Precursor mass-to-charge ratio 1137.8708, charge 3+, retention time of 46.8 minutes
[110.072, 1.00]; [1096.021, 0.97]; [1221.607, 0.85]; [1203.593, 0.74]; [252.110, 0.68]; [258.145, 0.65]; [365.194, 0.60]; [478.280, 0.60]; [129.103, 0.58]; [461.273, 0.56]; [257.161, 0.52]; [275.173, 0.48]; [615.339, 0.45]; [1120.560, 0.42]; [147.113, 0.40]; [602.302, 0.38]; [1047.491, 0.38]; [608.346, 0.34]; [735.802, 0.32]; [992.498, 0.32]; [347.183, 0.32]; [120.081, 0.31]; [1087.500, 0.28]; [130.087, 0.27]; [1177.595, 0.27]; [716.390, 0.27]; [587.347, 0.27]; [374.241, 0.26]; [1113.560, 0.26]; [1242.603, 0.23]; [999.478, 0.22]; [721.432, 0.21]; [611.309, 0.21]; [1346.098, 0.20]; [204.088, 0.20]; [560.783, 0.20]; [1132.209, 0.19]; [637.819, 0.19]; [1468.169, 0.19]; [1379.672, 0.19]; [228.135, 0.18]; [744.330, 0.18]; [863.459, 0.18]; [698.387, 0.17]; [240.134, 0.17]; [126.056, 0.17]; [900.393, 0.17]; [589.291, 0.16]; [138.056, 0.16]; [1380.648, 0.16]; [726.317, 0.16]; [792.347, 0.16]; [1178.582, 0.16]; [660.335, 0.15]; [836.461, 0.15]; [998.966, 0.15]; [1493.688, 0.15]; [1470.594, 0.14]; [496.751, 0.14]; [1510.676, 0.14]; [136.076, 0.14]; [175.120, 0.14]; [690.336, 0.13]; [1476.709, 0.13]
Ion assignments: 110.072 (imm H), 1096.021 (y18++), 1221.607 (b10+), 1203.593 (b10-H2O+), 252.110 (b2+), 258.145 (y2-NH3+), 365.194 (b3+), 478.280 (b4+), 129.103 (y1-H2O+), 461.273 (y4+), 257.161 (y2-H2O+), 275.173 (y2+), 615.339 (b5+), 1120.560 (b9+), 147.113 (y1+), 602.302 (b10-H2O++), 1047.491 (y17++), 608.346 (y5+), 992.498 (b8+), 347.183 (b3-H2O+), 120.081 (imm F), 1087.500 (y18-NH3++), 130.087 (y1-NH3+), 716.390 (b6+), 587.347 (a5+), 374.241 (y3+), 1113.560 (y9+), 1242.603 (y10+), 721.432 (y6+), 611.309 (b10++), 1346.098 (b22++), 560.783 (b9++), 1132.209 (precursor-NH3+++), 1379.672 (y11+), 228.135 (internal NL), 863.459 (b7+), 836.461 (y7+), 998.966 (y16++), 1493.688 (y12+), 496.751 (b8++), 1510.676 (b25-H2O++), 136.076 (imm Y), 690.336 (y11++)
Possible peptides:
1. HNLLHTFEQTPPPENYNHENYDIFSVQK [almost certain]
Elemental formula: C154H219N41O48; Calculated mass: 3410.5956 Da; Precursor mass error: -1.5 ppm; Intensity explained: 81%; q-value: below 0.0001; Residues whose order the peaks leave open: H1-N2, P13-Y16, N20-Y21

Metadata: Enzyme: trypsin. Fragmentation was done with HCD.